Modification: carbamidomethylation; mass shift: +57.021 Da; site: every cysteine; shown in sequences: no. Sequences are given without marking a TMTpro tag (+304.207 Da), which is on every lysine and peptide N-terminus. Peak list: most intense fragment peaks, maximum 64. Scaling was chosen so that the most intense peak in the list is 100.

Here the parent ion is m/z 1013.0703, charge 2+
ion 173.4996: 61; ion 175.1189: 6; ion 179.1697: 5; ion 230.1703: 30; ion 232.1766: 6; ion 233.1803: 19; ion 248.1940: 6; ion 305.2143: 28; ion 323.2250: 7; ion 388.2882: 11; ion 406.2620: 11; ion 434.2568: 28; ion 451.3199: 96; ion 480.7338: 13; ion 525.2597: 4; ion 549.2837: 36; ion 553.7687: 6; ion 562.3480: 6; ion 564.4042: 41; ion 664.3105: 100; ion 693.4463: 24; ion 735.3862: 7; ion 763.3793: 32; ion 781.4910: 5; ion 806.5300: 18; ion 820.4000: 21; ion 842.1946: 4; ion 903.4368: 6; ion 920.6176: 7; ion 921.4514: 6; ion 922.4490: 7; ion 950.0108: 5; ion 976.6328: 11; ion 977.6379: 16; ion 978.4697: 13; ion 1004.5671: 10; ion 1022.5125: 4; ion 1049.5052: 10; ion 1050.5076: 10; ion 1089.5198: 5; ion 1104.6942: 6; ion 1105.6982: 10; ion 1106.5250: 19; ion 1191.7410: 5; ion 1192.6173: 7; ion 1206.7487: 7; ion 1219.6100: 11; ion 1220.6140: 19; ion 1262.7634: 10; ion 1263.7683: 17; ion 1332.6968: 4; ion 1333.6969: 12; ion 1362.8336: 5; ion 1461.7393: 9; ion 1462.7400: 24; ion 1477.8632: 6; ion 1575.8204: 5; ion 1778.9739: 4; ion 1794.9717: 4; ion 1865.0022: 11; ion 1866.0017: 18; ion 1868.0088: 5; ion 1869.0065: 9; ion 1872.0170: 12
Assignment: EDDVGTGAGLLEIK - near certain, 99%
Chemical formula: C76[13C]14H151N17[15N]4O30; Error: -1.3 ppm; Matched intensity: 58%; Cleavages seen: 13 of 13; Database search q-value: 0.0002; Protein match: T-complex protein 1 subunit gamma (Cct3, Q6P502); Protein positions: 340-353; Organism: Rattus norvegicus; Measured neutral mass: 2024.126 Da
Marked peaks:
305.2143	whole tag
406.2620	a1
434.2568	b1
451.3199	y1
549.2837	b2
564.4042	y2
664.3105	b3
693.4463	y3
735.3862	a4
763.3793	b4
806.5300	y4
820.4000	b5
903.4368	b6-H2O
921.4514	b6
922.4490	b6 isotope
976.6328	y6
978.4697	b7
1004.5671	prec-NH3 2+
1049.5052	b8
1050.5076	b8 isotope
1104.6942	y8
1106.5250	b9
1219.6100	b10
1262.7634	y10
1332.6968	b11
1461.7393	b12

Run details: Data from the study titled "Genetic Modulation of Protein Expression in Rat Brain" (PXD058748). The sample originates from Rattus norvegicus. Sample conditions: material: whole brain. Protease for the digest: trypsin. Instrument: Orbitrap Fusion (fragmentation by HCD).